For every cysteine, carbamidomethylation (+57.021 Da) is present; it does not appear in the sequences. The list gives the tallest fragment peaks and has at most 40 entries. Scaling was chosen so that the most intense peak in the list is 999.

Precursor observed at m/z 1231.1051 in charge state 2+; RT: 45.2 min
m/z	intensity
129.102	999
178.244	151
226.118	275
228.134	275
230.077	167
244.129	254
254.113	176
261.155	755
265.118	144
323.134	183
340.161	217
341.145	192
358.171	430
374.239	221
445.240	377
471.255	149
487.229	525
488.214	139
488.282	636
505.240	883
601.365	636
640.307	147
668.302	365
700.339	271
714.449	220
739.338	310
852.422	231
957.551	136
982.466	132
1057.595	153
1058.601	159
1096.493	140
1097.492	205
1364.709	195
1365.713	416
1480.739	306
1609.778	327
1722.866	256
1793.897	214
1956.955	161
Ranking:
#1 NDKFYALEDGSYTNQILNINK selected as M+1 (fairly confident, 90%)
Share of listed intensity explained: 76%
Backbone bonds with an ion: 13 of 20
Neutral mass: 2460.196 Da (M+1 peak)
Residues whose order the peaks leave open: N1-D2, E8-D9, G10-Y12, T13-Q15, N20-K21
Labelled peaks:
129.102	999	y1-H2O
178.244	151	none
226.118	275	none
228.134	275	LN internal
230.077	167	b2
244.129	254	y2-NH3
254.113	176	none
261.155	755	y2
265.118	144	YT internal
323.134	183	none
340.161	217	b3-H2O
341.145	192	b3-NH3
358.171	430	b3
374.239	221	y3
445.240	377	none
471.255	149	y4-NH3
487.229	525	b4-H2O
488.214	139	b4-NH3
488.282	636	y4
505.240	883	b4
601.365	636	y5
640.307	147	a5
668.302	365	b5
700.339	271	none
714.449	220	y6
739.338	310	b6
852.422	231	b7
957.551	136	none
982.466	132	none
1057.595	153	y9
1058.601	159	y9 iso1
1096.493	140	b9
1097.492	205	b9 iso1
1364.709	195	y12
1365.713	416	y12 iso1
1480.739	306	none
1609.778	327	none
1722.866	256	none
1793.897	214	none
1956.955	161	none

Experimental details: Species sampled: Prevotella intermedia ATCC 25611 = DSM 20706. The sample: strain: ATCC 25611. The proteins were cleaved with trypsin. These spectra were measured on Orbitrap Fusion Lumos.